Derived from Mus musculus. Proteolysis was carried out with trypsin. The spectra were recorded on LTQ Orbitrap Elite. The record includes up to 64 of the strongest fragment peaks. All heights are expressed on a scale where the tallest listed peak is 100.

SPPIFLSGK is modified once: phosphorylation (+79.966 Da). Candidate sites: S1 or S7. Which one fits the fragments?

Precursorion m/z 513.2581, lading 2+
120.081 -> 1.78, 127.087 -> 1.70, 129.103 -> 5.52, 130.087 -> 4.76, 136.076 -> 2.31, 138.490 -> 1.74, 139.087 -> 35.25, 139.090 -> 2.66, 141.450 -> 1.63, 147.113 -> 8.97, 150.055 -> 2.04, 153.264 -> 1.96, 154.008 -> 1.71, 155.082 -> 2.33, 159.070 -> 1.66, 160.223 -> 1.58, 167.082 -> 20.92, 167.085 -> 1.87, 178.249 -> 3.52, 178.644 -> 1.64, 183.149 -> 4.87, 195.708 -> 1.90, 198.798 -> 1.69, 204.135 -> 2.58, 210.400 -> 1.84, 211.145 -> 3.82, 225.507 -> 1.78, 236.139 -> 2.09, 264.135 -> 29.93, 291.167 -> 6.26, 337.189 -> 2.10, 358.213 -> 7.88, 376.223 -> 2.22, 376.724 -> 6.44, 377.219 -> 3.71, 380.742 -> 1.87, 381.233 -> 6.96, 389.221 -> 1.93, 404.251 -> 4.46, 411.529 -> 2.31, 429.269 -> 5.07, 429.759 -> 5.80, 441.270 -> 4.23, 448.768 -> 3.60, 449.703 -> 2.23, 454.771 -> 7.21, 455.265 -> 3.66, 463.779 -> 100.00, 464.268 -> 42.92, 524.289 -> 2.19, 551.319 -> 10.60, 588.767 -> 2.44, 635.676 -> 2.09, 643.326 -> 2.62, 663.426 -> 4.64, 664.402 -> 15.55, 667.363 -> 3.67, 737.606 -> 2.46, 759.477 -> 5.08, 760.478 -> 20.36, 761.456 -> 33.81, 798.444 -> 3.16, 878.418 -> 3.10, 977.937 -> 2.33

Modification site S1, peptide S(+79.97)PPIFLSGK. The evidence from y5 at 551.319, y6 at 664.402 and y7 at 761.456 fits S1 and not S7.

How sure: very high, 99%
Fragment matches: {"120.081": "immonium F", "129.103": "y1-H2O", "130.087": "y1-NH3", "147.113": "y1", "167.082": "b2-H3PO4", "183.149": "int(PI-CO)", "204.135": "y2", "211.145": "int(PI)", "264.135": "b3-H3PO4", "291.167": "y3", "358.213": "int(PIF)", "377.219": "b4-H3PO4", "381.233": "y7 2+", "404.251": "y4", "429.759": "y8 2+", "455.265": "int(PPIF)", "464.268": "precursor-H3PO4 2+", "524.289": "b5-H3PO4", "551.319": "y5", "664.402": "y6", "761.456": "y7"}